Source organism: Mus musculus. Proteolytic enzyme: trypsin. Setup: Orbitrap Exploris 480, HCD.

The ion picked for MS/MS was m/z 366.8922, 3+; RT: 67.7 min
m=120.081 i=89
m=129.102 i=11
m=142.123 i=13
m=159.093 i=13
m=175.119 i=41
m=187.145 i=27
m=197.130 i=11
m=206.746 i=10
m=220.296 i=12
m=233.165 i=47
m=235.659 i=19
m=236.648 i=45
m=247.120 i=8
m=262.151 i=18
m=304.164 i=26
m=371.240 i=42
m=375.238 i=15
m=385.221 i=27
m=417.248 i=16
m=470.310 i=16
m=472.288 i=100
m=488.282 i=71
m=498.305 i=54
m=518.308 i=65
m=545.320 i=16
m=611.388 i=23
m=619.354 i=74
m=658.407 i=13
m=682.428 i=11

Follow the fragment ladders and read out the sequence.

Precursor (3+) at m/z 366.8922: neutral mass 1097.655 Da.

y series | from C-terminus | start H2O + H+ (19.018):
y1 175.119: +156.101 = R
y2 304.164: +129.045 = E
y3 417.248: +113.084 = L/I
y4 488.282: +71.034 = A
Delta mass, final y ion to intact peptide (MH+): 610.38 = residues left unassigned

b series from the N-terminal end, starting value H+ (1.007):
b 385.221: +384.214 = residues left unassigned
b 498.305: +113.084 = L/I
b 611.388: +113.083 = L/I
b 682.428: +71.040 = A
Delta mass, final b ion to full peptide (MH+ minus water): 398.22 = residues left unassigned

Result: [384.214 Da]LLALER, incomplete where a mass is shown. Mass does not tell L from I, so L stands for either.

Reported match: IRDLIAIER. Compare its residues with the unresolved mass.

384.214 Da is IRD, whose residues add up to 384.212.
Whole peptide: calculated 1097.656 Da, measured 1097.655.

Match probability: 99%
Peaks accounted for: 175.119 y1, 304.164 y2, 385.221 b3, 417.248 y3, 470.310 a4, 488.282 y4, 498.305 b4, 611.388 b5, 682.428 b6